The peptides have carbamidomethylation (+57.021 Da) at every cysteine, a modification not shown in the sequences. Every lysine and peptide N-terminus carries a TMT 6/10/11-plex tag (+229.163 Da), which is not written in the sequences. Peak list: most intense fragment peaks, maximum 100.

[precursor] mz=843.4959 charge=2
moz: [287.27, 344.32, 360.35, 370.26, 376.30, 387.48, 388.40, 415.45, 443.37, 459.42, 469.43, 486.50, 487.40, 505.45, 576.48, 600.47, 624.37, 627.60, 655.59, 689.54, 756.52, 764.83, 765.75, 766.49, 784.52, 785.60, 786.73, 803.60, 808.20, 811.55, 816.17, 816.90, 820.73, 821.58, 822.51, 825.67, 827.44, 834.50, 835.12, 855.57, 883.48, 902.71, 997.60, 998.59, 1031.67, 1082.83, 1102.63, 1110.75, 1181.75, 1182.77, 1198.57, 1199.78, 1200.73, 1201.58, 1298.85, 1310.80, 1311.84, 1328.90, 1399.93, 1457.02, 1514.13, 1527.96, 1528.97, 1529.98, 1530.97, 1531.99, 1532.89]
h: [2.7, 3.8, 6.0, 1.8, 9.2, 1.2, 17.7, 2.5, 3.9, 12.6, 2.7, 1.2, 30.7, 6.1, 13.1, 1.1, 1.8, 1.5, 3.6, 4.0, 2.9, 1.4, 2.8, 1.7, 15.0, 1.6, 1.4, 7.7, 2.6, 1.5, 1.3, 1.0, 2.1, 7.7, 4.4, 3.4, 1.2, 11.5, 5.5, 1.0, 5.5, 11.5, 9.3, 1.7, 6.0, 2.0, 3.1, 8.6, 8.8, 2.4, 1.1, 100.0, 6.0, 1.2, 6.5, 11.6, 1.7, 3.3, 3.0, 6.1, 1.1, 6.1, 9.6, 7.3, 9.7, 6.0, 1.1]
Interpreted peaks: y1 = 376.30, y2 = 505.45, y3 = 576.48, y4 = 689.54, y5 = 803.60, y6 = 902.71, y7 = 1031.67, y8 = 1102.63, y9 = 1199.78, y10 = 1298.85, y11 = 1399.93, b1 = 287.27, b2 = 388.40, b3 = 487.40, b5 = 655.59, b6 = 784.52, b7 = 883.48, b8 = 997.60, b9 = 1110.75, b10 = 1181.75, b11 = 1310.80, b3-H2O = 469.43, b6-H2O = 766.49, a2 = 360.35, a3 = 459.42, a6 = 756.52, precursor-H2O++ = 834.50, b8 13C = 998.59, y9 13C = 1200.73, b11 13C = 1311.84
Best match: GTVPAEVNIAEK [0.99]
Modified residues: only the fixed ones | Chemical formula: C69[13C]8H130N16[15N]2O23 | Theoretical neutral mass: 1684.9765 Da | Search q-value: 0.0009 | Neutral mass: 1684.977 Da | Residues the ladder does not order: none

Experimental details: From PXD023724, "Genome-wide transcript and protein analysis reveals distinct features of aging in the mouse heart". The origin of the sample is Mus musculus. Cross-sectional aging study of hearts from genetically diverse Diversity Outbred mice at 6, 12 and 18 months of age, combining transcriptome and TMT proteome data to find age-related changes and genetic loci modulating them. Ten mice of mixed age and sex were labelled per TMT 10-plex batch, and each batch was fractionated. Conditions of this sample: strain: Diversity Outbred; material: heart; mixed in run: 10 mice of ages 6, 12 and 18 months, both sexes. Protein cleavage by trypsin. MS2 spectra: CID, acquired on Orbitrap Fusion. Low-resolution MS/MS; allow 0.5 m/z on fragment masses.